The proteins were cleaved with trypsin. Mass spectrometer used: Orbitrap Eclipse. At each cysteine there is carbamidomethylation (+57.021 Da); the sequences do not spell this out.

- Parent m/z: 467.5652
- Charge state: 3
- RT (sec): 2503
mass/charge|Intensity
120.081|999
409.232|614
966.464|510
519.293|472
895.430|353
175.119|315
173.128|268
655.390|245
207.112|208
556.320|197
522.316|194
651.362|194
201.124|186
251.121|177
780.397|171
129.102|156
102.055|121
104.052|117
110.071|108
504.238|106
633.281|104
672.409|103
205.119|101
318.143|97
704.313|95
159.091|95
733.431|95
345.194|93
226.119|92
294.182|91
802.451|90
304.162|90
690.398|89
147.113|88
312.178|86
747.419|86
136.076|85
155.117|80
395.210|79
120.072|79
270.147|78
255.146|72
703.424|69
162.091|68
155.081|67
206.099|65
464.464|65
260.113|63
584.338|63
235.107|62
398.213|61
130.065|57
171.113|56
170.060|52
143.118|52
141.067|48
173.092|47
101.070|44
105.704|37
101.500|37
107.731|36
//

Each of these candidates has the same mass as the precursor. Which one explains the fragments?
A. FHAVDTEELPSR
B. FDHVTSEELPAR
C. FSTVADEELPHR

(C)
Ion types: b and y; matched: 1 for A, 1 for B and 10 for C.

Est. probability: 99%
Fragment assignments:
102.055: E immonium
110.071: H immonium
120.081: F immonium
143.118: int VA-CO
171.113: int VA
173.128: int TV-CO
175.119: y1+
201.124: int TV
205.119: y3++
207.112: a2+
235.107: b2+
312.178: y2+
318.143: b3-H2O+
409.232: y3+
522.316: y4+
651.362: y5+
780.397: y6+
895.430: y7+
966.464: y8+